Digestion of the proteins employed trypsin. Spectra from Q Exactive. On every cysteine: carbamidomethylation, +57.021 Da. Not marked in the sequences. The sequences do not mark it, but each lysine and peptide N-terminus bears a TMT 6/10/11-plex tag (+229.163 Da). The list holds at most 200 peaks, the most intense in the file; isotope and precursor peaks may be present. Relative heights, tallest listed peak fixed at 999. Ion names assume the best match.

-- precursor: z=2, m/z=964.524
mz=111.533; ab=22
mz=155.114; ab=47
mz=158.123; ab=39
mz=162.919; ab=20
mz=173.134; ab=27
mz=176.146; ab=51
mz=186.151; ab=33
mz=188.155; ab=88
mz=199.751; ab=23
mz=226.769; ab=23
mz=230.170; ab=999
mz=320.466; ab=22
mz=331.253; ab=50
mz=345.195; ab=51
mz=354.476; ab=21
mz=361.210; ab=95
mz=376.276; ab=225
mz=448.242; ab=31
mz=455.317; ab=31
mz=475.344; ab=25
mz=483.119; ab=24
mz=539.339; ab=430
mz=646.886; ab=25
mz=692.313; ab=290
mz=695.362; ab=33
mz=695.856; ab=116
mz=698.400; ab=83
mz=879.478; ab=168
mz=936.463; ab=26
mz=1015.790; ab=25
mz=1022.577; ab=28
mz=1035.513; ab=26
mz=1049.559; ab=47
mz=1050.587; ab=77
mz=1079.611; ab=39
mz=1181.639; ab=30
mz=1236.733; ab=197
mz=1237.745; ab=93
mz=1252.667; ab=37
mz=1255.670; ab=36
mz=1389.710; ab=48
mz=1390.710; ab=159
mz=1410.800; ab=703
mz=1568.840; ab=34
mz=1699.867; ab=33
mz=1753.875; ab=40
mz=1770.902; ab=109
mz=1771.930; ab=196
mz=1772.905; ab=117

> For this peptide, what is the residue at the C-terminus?
K (lysine).

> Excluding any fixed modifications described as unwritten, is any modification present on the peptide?
None.

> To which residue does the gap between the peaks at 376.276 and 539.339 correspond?
Here the gap is 163.063, a match for tyrosine (Y) with its residue mass of 163.063.

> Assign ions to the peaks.
y1 +K at 376.276; y2 +Y at 539.339; y5 +PQD at 879.478; y6 +K at 1236.733; b1 +M at 361.210; b2 +S at 448.242; b4 +ED at 692.313; b8 at 1389.710; b8++ at 695.362; int(DKPQ) at 698.400; cleaved tag at 230.170; y6 13C at 1237.745

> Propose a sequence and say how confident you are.
MSEDKPQDYK
Probability: 0.99

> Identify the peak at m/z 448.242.
That peak, m/z 448.242, is b2: the first 2 residues (MS), charge 1+.

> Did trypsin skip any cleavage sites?
No site was missed.